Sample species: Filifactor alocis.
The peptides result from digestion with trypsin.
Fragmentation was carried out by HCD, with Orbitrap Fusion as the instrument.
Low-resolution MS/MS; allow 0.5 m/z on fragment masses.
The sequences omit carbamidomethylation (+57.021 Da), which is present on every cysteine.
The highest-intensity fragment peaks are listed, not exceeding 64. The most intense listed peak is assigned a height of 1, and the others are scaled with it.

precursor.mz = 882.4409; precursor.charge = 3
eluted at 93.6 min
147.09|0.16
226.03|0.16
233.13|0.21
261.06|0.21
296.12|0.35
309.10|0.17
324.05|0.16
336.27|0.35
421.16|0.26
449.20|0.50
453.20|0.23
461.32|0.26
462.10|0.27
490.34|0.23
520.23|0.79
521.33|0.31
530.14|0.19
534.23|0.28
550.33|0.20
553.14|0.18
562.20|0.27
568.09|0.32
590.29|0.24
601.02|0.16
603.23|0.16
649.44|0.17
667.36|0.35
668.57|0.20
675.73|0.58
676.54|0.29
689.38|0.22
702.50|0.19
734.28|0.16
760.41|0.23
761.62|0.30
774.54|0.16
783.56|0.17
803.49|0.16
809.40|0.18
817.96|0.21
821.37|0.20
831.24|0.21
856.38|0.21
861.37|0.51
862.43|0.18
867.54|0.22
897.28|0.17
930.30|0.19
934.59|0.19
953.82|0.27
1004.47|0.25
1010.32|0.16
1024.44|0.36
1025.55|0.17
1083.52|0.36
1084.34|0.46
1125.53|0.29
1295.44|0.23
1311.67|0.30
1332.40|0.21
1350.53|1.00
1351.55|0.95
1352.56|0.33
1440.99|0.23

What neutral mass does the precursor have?
The value is 2644.301 Da, the product of (m/z − 1.00728) and 3.

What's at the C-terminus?
That is lysine (K).

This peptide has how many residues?
Residue count: 25.

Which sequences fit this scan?
GYDILSAEVSM(ox)IPQTYTAVEGSAVK, confident, 99%

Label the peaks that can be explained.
{"147.09": "y1+", "461.32": "y5+", "590.29": "y6+", "296.12": "y6++", "689.38": "y7+", "760.41": "y8+", "861.37": "y9+", "1024.44": "y10+", "1125.53": "y11+", "1350.53": "y13+", "675.73": "y13++", "449.20": "b4+", "562.20": "b5+", "1295.44": "b12+", "831.24": "b8-H2O+", "930.30": "b9-H2O+", "934.59": "b17-H2O++", "421.16": "a4+", "534.23": "a5+", "821.37": "a8+", "862.43": "y9+ iso1", "1025.55": "y10+ iso1", "1351.55": "y13+ iso1"}

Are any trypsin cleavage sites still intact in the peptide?
None.